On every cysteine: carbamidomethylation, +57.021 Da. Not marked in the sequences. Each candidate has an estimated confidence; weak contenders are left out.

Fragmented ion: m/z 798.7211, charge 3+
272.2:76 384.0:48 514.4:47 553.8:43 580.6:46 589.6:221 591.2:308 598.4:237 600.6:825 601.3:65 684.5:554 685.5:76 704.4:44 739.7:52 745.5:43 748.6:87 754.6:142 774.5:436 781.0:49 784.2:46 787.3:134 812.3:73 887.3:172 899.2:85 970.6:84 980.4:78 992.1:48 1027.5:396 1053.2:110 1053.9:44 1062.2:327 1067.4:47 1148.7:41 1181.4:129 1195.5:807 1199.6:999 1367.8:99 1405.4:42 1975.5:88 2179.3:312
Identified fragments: {"272.2": "y2", "384.0": "b4", "514.4": "b11++", "553.8": "b12-H2O++", "589.6": "b13-H2O++", "598.4": "b13++", "600.6": "y10++", "684.5": "y12++", "745.5": "b16-H2O++", "748.6": "y13++", "754.6": "b16++", "774.5": "y6", "784.2": "b9", "887.3": "y7", "899.2": "b10", "970.6": "y18++", "1027.5": "b11", "1053.2": "b21-H2O++", "1062.2": "b21++", "1195.5": "b13", "1199.6": "y10", "1367.8": "y12", "2179.3": "y21"}
Putative IDs:
  SKPAATGGNDQPAPNTICENVPR | 0.90
Modified residues: only the fixed ones
Chemical formula: C98H160N32O36S
Error: +0.9 ppm
Intensity explained: 82%
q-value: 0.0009
From protein: Spider silk-constituting element SpiCE-NMa2A1 (SpiCE-NMa2A1, A0A8X6UPN3)
Residues the ladder does not order: S1-K2, P3-A4, T6-N9, P12-A13, P14-T16, C18-V21, P22-R23

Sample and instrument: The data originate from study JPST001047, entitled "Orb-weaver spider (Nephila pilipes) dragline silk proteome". In terms of species, the sample is from Nephila pilipes. Experimental condition: material: dragline silk. Digest: trypsin. The measurements were made on LTQ Orbitrap. Fragment masses are of low resolution, good to about 0.5 m/z.